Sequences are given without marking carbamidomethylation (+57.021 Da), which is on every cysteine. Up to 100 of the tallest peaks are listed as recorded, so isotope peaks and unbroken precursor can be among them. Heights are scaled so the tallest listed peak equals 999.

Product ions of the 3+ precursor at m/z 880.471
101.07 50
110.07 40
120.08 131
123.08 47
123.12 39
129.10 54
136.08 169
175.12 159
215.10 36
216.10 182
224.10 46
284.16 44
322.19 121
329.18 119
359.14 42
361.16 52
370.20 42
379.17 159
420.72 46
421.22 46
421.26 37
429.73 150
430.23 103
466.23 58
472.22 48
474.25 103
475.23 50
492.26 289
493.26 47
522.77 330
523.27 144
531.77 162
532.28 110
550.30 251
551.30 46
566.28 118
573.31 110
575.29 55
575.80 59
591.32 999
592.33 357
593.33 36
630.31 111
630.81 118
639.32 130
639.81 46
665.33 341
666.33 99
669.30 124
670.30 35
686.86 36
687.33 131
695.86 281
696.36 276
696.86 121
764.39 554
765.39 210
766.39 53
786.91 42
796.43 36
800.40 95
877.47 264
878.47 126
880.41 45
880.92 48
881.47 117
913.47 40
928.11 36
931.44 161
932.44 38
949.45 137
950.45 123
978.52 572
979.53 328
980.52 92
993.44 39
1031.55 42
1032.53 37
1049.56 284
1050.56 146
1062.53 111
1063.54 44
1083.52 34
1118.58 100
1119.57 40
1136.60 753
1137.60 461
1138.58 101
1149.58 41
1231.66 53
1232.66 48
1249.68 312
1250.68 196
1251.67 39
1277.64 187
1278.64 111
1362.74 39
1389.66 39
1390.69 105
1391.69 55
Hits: {"[Acetyl]-AQHIVPCTISQLLSATLVDEVFR": "99%"}
Molecular formula: C117H191N31O36S
Calculated monoisotopic mass: 2638.3789 Da
Share of listed intensity explained: 86%
From protein: Replication protein A 32 kDa subunit (RPA2, P15927)
Observed mass: 2638.391 Da
What each peak is: 101.07 [Imm-Q], 110.07 [Imm-H], 120.08 [Imm-F], 175.12 [y1], 215.10 [internal-VD], 216.10 [internal-SQ], 224.10 [b2-H2O], 322.19 [y2], 329.18 [internal-ISQ], 359.14 [internal-PCT], 361.16 [b3-H2O], 379.17 [b3], 421.26 [y3], 430.23 [internal-TISQ], 466.23 [b8-H2O^2+], 472.22 [internal-PCTI], 474.25 [b4-H2O], 475.23 [b8^2+], 492.26 [b4], 522.77 [b9-H2O^2+], 523.27 [b9-H2O^2+ M+1], 531.77 [b9^2+], 532.28 [b9^2+ M+1], 550.30 [y4], 551.30 [y4 M+1], 566.28 [b10-H2O^2+], 573.31 [b5-H2O], 575.29 [b10^2+], 575.80 [b10^2+ M+1], 591.32 [b5], 592.33 [b5 M+1], 593.33 [b5 M+2], 630.31 [b11-H2O^2+], 630.81 [b11-NH3^2+], 639.32 [b11^2+], 665.33 [y5], 666.33 [y5 M+1], 686.86 [b12-H2O^2+], 695.86 [b12^2+], 696.36 [b12^2+ M+1], 696.86 [b12^2+ M+2], 764.39 [y6], 765.39 [y6 M+1], 766.39 [y6 M+2], 786.91 [b14-H2O^2+], 877.47 [y7], 878.47 [y7 M+1], 931.44 [b8-H2O], 932.44 [b8-H2O M+1], 949.45 [b8], 950.45 [b8 M+1], 978.52 [y8], 979.53 [y8 M+1], 980.52 [y8 M+2], 1031.55 [y9-H2O], 1032.53 [y9-NH3], 1049.56 [y9], 1050.56 [y9 M+1], 1062.53 [b9], 1063.54 [b9 M+1], 1118.58 [y10-H2O], 1136.60 [y10], 1137.60 [y10 M+1], 1149.58 [b10], 1231.66 [y11-H2O], 1232.66 [y11-H2O M+1], 1249.68 [y11], 1250.68 [y11 M+1], 1277.64 [b11], 1278.64 [b11 M+1]

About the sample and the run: This sample is of Homo sapiens origin. Recorded for this sample: tag: FLAG. Enzymatic digestion was performed using trypsin. Fragmentation was carried out by HCD.